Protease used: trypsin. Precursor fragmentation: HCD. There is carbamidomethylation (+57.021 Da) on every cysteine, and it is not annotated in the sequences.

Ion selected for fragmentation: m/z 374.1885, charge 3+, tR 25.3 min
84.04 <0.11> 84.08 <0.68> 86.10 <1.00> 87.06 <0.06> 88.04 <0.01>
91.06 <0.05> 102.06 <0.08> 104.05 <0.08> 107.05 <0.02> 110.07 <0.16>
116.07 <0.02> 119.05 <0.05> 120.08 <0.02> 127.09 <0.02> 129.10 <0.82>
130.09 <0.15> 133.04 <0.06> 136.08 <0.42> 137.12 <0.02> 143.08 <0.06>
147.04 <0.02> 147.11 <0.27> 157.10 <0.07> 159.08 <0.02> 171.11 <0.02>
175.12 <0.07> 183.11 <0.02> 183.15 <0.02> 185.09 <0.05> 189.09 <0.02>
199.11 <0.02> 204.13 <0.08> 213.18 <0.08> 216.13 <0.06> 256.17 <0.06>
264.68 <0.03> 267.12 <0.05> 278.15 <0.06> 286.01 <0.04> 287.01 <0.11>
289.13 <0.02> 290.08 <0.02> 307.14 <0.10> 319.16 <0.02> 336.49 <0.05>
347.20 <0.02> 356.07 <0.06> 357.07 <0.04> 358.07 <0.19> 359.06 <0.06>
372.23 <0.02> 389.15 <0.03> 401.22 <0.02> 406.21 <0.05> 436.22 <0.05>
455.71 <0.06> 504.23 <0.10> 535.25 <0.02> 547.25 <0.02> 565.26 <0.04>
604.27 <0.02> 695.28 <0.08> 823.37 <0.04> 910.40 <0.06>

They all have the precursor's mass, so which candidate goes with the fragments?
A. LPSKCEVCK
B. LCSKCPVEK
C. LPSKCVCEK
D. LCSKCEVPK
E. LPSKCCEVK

Candidate A. Matching the b and y ions to the spectrum gives 9 for A, 2 for B, 7 for C, 2 for D and 7 for E.

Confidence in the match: 99%
Identified fragments: 84.04 = imm E-18 | 84.08 = imm K-17 | 86.10 = imm L/I | 102.06 = imm E | 129.10 = y1-18 | 130.09 = y1-17 | 133.04 = imm C(cam) | 147.11 = y1 | 183.15 = a2 | 289.13 = y2-18 | 307.14 = y2 | 336.49 = y8^3 | 389.15 = int. CEV | 406.21 = y3 | 455.71 = y7^2 | 504.23 = y8^2 | 535.25 = y4 | 695.28 = y5 | 823.37 = y6 | 910.40 = y7